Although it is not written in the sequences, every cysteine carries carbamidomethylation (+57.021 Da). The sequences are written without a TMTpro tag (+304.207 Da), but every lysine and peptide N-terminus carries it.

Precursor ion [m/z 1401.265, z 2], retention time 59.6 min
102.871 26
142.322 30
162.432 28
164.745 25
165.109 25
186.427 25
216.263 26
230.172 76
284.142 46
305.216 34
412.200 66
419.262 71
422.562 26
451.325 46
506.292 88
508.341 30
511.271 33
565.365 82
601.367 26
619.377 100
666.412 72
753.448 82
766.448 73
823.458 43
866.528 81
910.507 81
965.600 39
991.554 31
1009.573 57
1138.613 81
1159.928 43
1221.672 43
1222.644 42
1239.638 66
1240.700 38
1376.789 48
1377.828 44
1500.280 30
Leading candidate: NSLFGSVETWPWQVLSTGGK
Match confidence: 0.99
Modified residues: only the fixed ones
Calculated monoisotopic mass: 2800.5045 Da
Backbone bonds with an ion: 17 of 19
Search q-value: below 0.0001
Precursor neutral mass: 2800.515 Da
Residues the ladder does not order: P11-Q13
Interpreted peaks:
619.38 → b3
506.29 → b2
753.45 → y5
565.37 → y3
866.53 → y6
1138.61 → b8
910.51 → b6
766.45 → b4
666.41 → y4
419.26 → b1
412.20 → internal PWQ
1239.64 → b9
1009.57 → b7
1376.79 → y10
284.14 → internal WP
451.33 → y1
1221.67 → b9-H2O
823.46 → b5
1222.64 → b9-NH3
965.60 → y7
305.22 → whole tag
511.27 → internal PWQV
991.55 → b7-H2O
508.34 → y2
601.37 → b3-H2O

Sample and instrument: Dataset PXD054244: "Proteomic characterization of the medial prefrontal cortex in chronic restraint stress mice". Biological source: Mus musculus. The proteins underwent trypsin digestion. Recorded on Orbitrap Fusion Lumos.